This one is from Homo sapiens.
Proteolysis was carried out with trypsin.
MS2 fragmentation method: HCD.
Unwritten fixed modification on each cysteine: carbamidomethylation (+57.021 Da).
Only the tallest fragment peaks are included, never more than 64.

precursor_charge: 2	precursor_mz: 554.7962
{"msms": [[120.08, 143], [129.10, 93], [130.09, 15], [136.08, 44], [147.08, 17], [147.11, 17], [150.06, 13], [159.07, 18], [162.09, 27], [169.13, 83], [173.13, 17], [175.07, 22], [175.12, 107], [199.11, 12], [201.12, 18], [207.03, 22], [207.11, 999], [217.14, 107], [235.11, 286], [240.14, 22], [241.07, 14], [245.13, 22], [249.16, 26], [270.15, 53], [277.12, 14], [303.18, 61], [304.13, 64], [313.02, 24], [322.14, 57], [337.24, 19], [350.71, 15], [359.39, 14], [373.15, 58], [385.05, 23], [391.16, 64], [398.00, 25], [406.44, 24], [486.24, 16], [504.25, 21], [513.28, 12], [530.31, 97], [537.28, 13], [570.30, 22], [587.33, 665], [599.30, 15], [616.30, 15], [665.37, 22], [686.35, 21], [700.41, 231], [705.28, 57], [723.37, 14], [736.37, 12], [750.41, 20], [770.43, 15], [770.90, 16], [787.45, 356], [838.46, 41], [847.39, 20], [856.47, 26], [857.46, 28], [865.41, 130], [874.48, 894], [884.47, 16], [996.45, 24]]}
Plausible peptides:
* SFSSLGNLQR (secure)
Modified residues: none
Chemical formula: C47H77N15O16
Error: +9.5 ppm
Cleavages seen: 7 of 9
Order not fixed by the main ion series: S1-F2, N7-L8
What each peak is: F immonium at 120.08 | SS-CO internal at 147.08 | SL-CO internal at 173.13 | SS internal at 175.07 | y1 at 175.12 | SL internal at 201.12 | a2 at 207.11 | b2 at 235.11 | y2 at 303.18 | b3-H2O at 304.13 | b3 at 322.14 | y6(2+) at 350.71 | b4-H2O at 391.16 | b5-H2O at 504.25 | y4-NH3 at 513.28 | y4 at 530.31 | y5-NH3 at 570.30 | y5 at 587.33 | y6 at 700.41 | y7 at 787.45 | y8-H2O at 856.47 | y8 at 874.48